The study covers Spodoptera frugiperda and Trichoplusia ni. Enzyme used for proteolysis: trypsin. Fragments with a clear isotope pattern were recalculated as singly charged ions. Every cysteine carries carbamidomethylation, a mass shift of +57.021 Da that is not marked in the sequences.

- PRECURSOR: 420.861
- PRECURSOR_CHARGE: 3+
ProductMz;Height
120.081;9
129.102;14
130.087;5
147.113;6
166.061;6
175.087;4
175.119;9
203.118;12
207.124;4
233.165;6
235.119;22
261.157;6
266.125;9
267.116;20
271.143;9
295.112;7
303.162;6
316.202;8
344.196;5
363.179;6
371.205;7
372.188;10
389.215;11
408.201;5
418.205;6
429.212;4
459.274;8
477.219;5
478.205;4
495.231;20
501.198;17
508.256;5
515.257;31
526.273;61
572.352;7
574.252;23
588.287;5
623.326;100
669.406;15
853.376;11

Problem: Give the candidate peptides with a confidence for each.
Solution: {"M[Oxidation]FLDDPHQNK": "very high"}

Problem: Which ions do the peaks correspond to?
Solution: 623.326 -> y5, 526.273 -> y4, 574.252 -> b5-CH4SO, 235.119 -> int. PH, 267.116 -> a2, 129.102 -> y1-H2O, 389.215 -> y3, 853.376 -> y7, 372.188 -> y3-NH3, 120.081 -> imm F, 266.125 -> int. HQ, 371.205 -> y3-H2O, 295.112 -> b2, 261.157 -> y2, 363.179 -> int. PHQ, 147.113 -> y1, 344.196 -> b3-CH4SO, 477.219 -> int. PHQN, 130.087 -> y1-NH3, 478.205 -> int. DPHQ, 207.124 -> int. PH-CO

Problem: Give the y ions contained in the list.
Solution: y1, y2, y3, y4, y5 and y7.

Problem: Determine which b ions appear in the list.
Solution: b2.

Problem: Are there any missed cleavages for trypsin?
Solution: No, none.